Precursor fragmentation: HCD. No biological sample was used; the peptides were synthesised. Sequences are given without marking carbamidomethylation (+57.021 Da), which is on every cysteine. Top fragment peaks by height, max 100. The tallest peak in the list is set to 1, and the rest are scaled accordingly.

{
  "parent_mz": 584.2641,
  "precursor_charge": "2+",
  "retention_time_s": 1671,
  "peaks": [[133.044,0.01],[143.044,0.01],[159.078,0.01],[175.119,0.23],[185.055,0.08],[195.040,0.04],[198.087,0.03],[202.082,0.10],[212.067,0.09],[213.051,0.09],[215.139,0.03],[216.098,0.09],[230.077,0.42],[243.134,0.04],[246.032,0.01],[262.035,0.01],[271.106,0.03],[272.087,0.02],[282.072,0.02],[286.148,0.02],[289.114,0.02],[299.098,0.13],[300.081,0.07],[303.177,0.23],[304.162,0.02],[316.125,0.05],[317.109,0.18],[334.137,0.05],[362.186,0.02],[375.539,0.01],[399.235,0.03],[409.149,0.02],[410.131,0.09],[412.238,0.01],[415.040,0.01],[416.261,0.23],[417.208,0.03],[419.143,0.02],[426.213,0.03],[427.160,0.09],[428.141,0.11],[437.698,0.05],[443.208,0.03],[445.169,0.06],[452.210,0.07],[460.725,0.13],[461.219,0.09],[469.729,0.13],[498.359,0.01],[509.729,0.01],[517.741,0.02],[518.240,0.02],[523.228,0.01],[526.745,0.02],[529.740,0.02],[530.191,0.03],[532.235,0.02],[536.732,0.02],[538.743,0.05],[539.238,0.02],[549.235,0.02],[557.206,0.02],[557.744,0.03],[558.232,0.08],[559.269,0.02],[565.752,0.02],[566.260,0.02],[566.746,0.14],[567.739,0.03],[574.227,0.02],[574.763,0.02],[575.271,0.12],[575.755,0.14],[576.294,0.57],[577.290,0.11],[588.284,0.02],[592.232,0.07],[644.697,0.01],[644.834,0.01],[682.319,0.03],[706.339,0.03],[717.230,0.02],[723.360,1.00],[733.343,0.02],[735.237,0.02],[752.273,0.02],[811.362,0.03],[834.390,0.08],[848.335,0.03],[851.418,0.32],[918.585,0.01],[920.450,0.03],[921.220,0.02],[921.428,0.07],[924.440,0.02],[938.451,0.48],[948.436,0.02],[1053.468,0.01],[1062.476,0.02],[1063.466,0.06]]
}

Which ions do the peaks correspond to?
175.119 [y1 +R] | 303.177 [y2 +Q] | 416.261 [y3 +L] | 576.294 [y4 +C] | 723.360 [y5 +F] | 362.186 [y5^2] | 851.418 [y6 +Q] | 426.213 [y6^2] | 938.451 [y7 +S] | 469.729 [y7^2] | 526.745 [y8^2 +N] | 230.077 [b2 +DN] | 317.109 [b3 +S] | 445.169 [b4 +Q] | 592.232 [b5 +F] | 752.273 [b6 +C] | 286.148 [y2-NH3] | 399.235 [y3-NH3] | 559.269 [y4-NH3] | 706.339 [y5-NH3] | 834.390 [y6-NH3] | 921.428 [y7-NH3] | 460.725 [y7-H2O^2] | 461.219 [y7-NH3^2] | 517.741 [y8-H2O^2] | 518.240 [y8-NH3^2] | 212.067 [b2-H2O] | 213.051 [b2-NH3] | 299.098 [b3-H2O] | 300.081 [b3-NH3] | 427.160 [b4-H2O] | 428.141 [b4-NH3] | 574.227 [b5-H2O] | 735.237 [b6-NH3] | 202.082 [a2] | 289.114 [a3] | 575.755 [prec-NH3^2] | 198.087 [int. SQ-H2O] | 216.098 [int. SQ] | 133.044 [Imm-C(cam)]

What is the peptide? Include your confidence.
* DNSQFCLQR	very strong